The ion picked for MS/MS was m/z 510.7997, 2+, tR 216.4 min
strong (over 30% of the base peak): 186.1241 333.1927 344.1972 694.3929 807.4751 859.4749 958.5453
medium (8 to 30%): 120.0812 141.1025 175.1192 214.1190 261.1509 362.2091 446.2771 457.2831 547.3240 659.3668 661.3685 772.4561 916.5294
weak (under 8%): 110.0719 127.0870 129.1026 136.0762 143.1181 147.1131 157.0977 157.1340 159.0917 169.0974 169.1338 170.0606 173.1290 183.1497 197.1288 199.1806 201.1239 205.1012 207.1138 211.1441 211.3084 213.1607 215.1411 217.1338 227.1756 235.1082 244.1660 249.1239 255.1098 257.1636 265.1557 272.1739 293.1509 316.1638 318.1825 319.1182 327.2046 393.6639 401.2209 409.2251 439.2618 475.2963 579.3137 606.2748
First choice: NVLFTLWK (99%)
Monoisotopic mass: 1019.5804 Da
Error: +4.4 ppm
Explained intensity: 52%
Cleavages seen: 6 of 7
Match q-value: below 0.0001
Protein match: Transmembrane protein (TGRH88_001340, A0A7J6KEW0)
Protein's organism: Toxoplasma gondii
Neutral mass: 1019.585 Da
Interpreted peaks:
ion	m/z
imm(F)	120.0812
y(1)-H2O	129.1026
y(1)	147.1131
imm(W)	159.0917
a(2)	186.1241
internal-TL-H2O	197.1288
internal-VL	213.1607
b(2)	214.1190
internal-TL	215.1411
internal-FT	249.1239
y(2)-NH3	316.1638
b(3)	327.2046
y(2)	333.1927
internal-LFT-H2O	344.1972
internal-LFT	362.2091
internal-TLW	401.2209
y(3)	446.2771
y(4)	547.3240
y(5)	694.3929
y(6)	807.4751

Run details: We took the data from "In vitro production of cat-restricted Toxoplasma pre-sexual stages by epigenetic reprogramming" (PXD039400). The study covers Homo sapiens and Toxoplasma gondii RH. Conditions of this sample: strain: RH AP2XII-1 mAID / AP2XI-2 mAID; material: infected human foreskin fibroblast cells; genotype: AP2XII-1 and AP2XI-2 conditional double knockdown (auxin-inducible degron); treatment: indole-3-acetic acid (AP2 depletion); time: 48 h; medium: DMEM with 10% fetal bovine serum. Peptides were produced with trypsin as the protease. What were the spectra measured on? Q Exactive HF.